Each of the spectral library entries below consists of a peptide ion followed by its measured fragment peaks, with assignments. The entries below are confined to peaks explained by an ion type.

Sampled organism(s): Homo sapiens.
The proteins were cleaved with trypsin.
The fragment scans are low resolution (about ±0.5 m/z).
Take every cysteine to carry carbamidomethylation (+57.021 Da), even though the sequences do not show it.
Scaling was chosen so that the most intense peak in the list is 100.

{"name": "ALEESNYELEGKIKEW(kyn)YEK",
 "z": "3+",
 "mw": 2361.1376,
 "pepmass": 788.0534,
 "Mz": [443.3,593.2,727.0,764.8,779.3,859.9,917.3,960.8,1016.4,1025.4,1080.7,1089.8],
 "RelativeIntensity": [2,4,19,11,5,9,13,35,10,39,19,100],
 "ion": ["b4","y9++","y17+++","y18+++","a7","y13++","y14++","y15++","y16-H2O++ or y16-NH3++","y16++","y17-H2O++","y17++"]}
Confidence: 85%